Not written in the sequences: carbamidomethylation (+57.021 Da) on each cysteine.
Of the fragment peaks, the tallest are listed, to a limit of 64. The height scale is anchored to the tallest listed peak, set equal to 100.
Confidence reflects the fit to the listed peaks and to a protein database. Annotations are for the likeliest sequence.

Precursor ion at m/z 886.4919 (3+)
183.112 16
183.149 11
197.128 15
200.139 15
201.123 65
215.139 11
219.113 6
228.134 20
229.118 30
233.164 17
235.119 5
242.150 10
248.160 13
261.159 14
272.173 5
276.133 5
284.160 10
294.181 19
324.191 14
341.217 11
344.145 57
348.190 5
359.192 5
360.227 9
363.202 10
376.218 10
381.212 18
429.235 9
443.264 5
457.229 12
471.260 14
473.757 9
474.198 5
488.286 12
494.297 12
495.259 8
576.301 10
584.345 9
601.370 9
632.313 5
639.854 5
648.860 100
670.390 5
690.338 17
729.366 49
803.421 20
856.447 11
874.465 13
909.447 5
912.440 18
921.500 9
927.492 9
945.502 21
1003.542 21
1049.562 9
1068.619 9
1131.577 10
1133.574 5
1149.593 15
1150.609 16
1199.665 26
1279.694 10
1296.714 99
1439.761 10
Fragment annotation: 248.160: y2 +TK, 376.218: y3 +Q, 576.301: y5 +AE, 690.338: y6 +N, 803.421: y7 +L, 1003.542: y9 +SI, 1199.665: y11 +PV, 1296.714: y12 +P, 648.860: y12^2, 228.134: b2 +QV, 341.217: b3 +I, 488.286: b4 +F, 601.370: b5 +L, 874.465: b8 +SAD, 945.502: b9 +A, 1149.593: b11 +FG, 359.192: y3-17, 1279.694: y12-17, 639.854: y12-18^2, 1150.609: y22-17^2, 324.191: b3-17, 471.260: b4-17, 584.345: b5-17, 670.390: b6-18, 927.492: b9-18, 1131.577: b11-18, 200.139: a2, 183.112: LS-18 internal, 197.128: PV internal, 201.123: LS internal, 219.113: AF internal, 233.164: IF-28 internal, 261.159: IF internal, 276.133: AFG internal, 284.160: PVS internal, 294.181: PPV internal, 348.190: FLS internal, 360.227: VIF internal, 381.212: PPVS internal, 494.297: PPVSI internal
Assignment: QVIFLSADAFGVLPPVSILNAEQTK
Confidence in the match: 99%
Theoretical neutral mass: 2656.4476 Da
Error: +2.4 ppm
Share of listed intensity explained: 70%
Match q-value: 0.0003
Measured neutral mass: 2656.454 Da
Order taken from the database: Q1-V2, S6-D8, F10-G11, V12-L13, P15-V16, S17-I18, A21-E22, T24-K25

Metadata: Digestion: trypsin. Which instrument and fragmentation? Q Exactive and HCD.